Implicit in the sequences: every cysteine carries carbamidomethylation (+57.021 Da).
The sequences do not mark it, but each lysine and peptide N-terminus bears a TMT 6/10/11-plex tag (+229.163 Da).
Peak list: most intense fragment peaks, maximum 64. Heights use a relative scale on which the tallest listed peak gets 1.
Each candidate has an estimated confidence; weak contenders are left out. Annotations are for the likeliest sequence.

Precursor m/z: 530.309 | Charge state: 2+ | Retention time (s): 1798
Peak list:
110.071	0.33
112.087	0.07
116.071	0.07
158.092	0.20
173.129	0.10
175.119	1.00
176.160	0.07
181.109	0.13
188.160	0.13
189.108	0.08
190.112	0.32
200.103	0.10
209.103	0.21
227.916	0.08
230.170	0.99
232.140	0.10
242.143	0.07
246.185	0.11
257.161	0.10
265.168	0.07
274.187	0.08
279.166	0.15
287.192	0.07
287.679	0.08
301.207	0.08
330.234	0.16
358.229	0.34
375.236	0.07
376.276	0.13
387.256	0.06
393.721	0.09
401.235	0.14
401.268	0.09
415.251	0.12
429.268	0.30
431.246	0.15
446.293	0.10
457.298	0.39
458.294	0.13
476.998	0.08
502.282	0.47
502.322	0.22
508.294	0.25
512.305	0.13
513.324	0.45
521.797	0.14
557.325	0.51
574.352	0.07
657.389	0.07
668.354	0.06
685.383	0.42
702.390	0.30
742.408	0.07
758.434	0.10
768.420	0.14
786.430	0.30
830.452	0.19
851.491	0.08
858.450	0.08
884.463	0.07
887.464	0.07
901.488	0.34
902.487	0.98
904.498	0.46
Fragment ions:
175.119: y1 +R
274.187: y2 +V
375.236: y3 +T
702.390: y6 +AQQ
358.229: b1 +Q
429.268: b2 +A
557.325: b3 +Q
685.383: b4 +Q
786.430: b5 +T
158.092: y1-17
257.161: y2-17
668.354: b4-17
768.420: b5-18
330.234: a1
401.268: a2
657.389: a4
758.434: a5
521.797: precursor-17(2+)
112.087: imm R-17
230.170: intact tag
Best hit: QAQQTVR
Confidence in the match: almost certain
Intensity explained: 42%
Cleavages seen: 6 of 6
From protein: Stalled ribosome sensor GCN1 (GCN1, Q92616)
Species: Homo sapiens
Measured neutral mass: 1058.603 Da
Residues the ladder does not order: none

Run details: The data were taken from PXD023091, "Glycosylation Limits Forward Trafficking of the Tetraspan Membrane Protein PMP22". Sampled organism(s): Homo sapiens. Recorded for this sample: strain: HEK293; material: cell lysate; treatment: anti-myc co-immunoprecipitation (PMP22 bait); extract: anti-myc immunoprecipitate; method: TMT 6-plex, MudPIT LC-MS/MS. The peptides result from digestion with trypsin. Fragmentation used: HCD.